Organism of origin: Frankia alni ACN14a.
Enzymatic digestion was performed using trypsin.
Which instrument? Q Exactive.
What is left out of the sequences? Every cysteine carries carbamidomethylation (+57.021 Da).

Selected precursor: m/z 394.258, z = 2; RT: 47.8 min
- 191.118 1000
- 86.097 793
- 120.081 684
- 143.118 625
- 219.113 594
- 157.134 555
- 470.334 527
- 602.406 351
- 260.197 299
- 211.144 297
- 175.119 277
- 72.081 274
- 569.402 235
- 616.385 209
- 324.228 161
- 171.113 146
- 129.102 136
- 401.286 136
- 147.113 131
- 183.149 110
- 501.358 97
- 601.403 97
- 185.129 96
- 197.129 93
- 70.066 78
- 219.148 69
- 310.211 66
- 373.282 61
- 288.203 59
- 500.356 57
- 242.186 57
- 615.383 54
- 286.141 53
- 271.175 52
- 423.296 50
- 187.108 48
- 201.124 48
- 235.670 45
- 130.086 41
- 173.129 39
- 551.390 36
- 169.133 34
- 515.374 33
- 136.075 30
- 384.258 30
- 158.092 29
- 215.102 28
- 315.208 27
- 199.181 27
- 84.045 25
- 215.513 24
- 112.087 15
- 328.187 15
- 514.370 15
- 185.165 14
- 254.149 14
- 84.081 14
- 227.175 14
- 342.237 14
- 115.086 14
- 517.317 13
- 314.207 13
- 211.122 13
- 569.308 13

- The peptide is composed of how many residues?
  7 residues.

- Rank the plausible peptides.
  AFVPLLK - secure

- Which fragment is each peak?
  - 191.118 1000 a2
- 86.097 793 imm(L/I)
- 120.081 684 imm(F)
- 143.118 625 ?
- 219.113 594 b2
- 157.134 555 ?
- 470.334 527 y4
- 602.406 351 ?
- 260.197 299 y2
- 211.144 297 PL internal
- 175.119 277 ?
- 72.081 274 imm(V)
- 569.402 235 y5
- 616.385 209 ?
- 324.228 161 PLL internal
- 171.113 146 ?
- 129.102 136 y1-H2O
- 401.286 136 ?
- 147.113 131 y1
- 183.149 110 PL-CO internal
- 501.358 97 ?
- 601.403 97 ?
- 185.129 96 ?
- 197.129 93 VP internal
- 70.066 78 imm(P)
- 219.148 69 ?
- 310.211 66 VPL internal
- 373.282 61 y3
- 288.203 59 ?
- 500.356 57 ?
- 242.186 57 y2-H2O
- 615.383 54 ?
- 286.141 53 ?
- 271.175 52 ?
- 423.296 50 VPLL internal
- 187.108 48 ?
- 201.124 48 ?
- 235.670 45 y4++
- 130.086 41 y1-NH3
- 173.129 39 ?
- 551.390 36 ?
- 169.133 34 VP-CO internal
- 515.374 33 ?
- 136.075 30 ?
- 384.258 30 ?
- 158.092 29 ?
- 215.102 28 ?
- 315.208 27 ?
- 199.181 27 LL-CO internal
- 84.045 25 ?
- 215.513 24 ?
- 112.087 15 ?
- 328.187 15 ?
- 514.370 15 ?
- 185.165 14 ?
- 254.149 14 ?
- 84.081 14 imm(K-NH3)
- 227.175 14 LL internal
- 342.237 14 ?
- 115.086 14 ?
- 517.317 13 ?
- 314.207 13 ?
- 211.122 13 ?
- 569.308 13 ?
Another precursor seems to contribute: GLDVLLR (2+), giving 171.113 [b2], 175.119 [y1], 286.141 [b3], 288.203 [y2], 401.286 [y3], 500.356 [y4], 615.383 [y5]